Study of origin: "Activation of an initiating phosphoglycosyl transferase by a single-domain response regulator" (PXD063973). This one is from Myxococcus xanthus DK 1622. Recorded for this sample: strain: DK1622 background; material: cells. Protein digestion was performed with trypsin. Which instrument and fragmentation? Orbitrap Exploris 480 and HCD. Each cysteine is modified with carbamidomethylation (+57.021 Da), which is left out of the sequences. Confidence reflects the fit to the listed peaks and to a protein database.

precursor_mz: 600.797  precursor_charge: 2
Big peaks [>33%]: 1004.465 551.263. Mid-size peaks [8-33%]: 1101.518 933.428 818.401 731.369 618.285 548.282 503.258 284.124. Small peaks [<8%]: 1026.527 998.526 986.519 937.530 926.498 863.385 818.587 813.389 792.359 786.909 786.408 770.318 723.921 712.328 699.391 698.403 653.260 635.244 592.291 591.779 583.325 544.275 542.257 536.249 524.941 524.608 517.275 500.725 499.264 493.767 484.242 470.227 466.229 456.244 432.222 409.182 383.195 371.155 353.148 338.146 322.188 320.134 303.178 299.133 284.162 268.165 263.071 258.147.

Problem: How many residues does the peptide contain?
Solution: The peptide has 12 residues.

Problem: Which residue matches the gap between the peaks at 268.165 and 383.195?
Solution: The residue matching the gap of 115.030 is aspartate (D), residue mass 115.027.

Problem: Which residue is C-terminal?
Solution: Residue: arginine (R).

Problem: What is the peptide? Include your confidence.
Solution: VPADSLDAEGAR
Probability correct: 99%
Other contenders: none

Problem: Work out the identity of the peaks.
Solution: 303.178 -> y3, 432.222 -> y4, 503.258 -> y5, 618.285 -> y6, 731.369 -> y7, 818.401 -> y8, 933.428 -> y9, 1004.465 -> y10, 1101.518 -> y11, 551.263 -> y11^2+, 268.165 -> b3, 383.195 -> b4, 470.227 -> b5, 542.257 -> y11-H2O^2+, 284.124 -> PAD internal, 371.155 -> PADS internal, 484.242 -> PADSL internal

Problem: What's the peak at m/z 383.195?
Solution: Assignment for m/z 383.195: b4, i.e. the first 4 residues (VPAD), charge 1+.